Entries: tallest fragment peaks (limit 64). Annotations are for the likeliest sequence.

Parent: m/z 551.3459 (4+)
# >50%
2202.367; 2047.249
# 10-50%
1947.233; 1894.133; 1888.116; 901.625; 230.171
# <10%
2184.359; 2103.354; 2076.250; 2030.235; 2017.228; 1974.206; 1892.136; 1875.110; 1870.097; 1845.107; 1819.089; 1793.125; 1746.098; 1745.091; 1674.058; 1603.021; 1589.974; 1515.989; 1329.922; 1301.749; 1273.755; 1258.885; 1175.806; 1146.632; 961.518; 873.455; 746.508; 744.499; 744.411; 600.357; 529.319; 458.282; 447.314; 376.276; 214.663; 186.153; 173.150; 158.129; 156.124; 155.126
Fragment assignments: 376.276 (y1+ +K(tmt)), 447.314 (y2+ +A), 901.625 (y4+ +PK(tmt)), 1258.885 (y5+ +K(tmt)), 1329.922 (y6+ +A), 1515.989 (y8+ +GE), 1603.021 (y9+ +S), 1674.058 (y10+ +A), 1745.091 (y11+ +A), 458.282 (b1+ +(tmt)-K(succ)), 529.319 (b2+ +A), 600.357 (b3+ +A), 744.411 (b5+ +SG), 873.455 (b6+ +E), 1301.749 (b8+ +AK(tmt)), 1273.755 (a8+), 2202.367 (precursor+), 230.171 (tag ion)
Peptide call: (tmt)-K(succ)AASGEAK(tmt)PK(tmt)AK(tmt)
Assignment confidence: highly likely, 90%
Mods: a TMT 6/10/11-plex tag on the N-terminus, succinylation on K1, a TMT 6/10/11-plex tag on K8, a TMT 6/10/11-plex tag on K10 and a TMT 6/10/11-plex tag on K12
Elemental formula: C87[13C]16H176N20[15N]4O27
Calculated mass: 2201.3555 Da
Share of listed intensity explained: 50%
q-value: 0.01
Precursor neutral mass: 2201.354 Da
Residues the ladder does not order: P9-K10

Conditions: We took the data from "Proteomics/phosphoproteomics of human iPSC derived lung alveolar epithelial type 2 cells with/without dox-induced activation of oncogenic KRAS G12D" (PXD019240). Organism: Homo sapiens. The proteins were cleaved with trypsin. Instrument | Q Exactive HF-X. Where isotope peaks gave a fragment's charge, it was converted to its singly charged m/z.